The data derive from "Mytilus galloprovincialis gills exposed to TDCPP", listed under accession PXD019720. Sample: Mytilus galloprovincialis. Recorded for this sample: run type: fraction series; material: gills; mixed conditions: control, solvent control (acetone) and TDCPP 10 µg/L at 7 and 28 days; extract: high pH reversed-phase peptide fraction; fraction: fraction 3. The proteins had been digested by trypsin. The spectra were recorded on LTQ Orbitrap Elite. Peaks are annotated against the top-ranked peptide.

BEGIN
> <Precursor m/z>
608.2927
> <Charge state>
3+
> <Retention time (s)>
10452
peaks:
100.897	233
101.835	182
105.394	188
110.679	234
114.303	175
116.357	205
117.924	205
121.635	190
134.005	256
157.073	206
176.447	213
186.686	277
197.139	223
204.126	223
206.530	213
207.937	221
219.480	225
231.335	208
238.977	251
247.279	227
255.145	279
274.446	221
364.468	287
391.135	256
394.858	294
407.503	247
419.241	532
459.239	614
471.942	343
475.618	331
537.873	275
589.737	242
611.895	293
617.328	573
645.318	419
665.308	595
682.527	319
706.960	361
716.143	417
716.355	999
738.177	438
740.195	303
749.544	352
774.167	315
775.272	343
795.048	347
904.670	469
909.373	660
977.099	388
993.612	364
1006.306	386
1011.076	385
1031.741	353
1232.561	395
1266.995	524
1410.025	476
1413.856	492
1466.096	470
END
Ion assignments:
mz,ion
255.145,y(2)-NH3
419.241,y(3)
459.239,b(2)
617.328,a(3)
645.318,b(3)
665.308,y(5)
716.355,b(4)
909.373,y(7)
Putative peptide: (+229.16)-DNWAVVEDMDFPR
Est. probability: 99%
Modifications: a TMT 6/10/11-plex tag on the N-terminus
Formula: C78[13C]4H120N19[15N]O25S
Bond coverage: 6 of 12
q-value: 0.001
Taxon: Mytilus galloprovincialis
Measured neutral mass: 1821.856 Da
Order taken from the database: D1-N2, E7-D8, M9-D10, F11-R13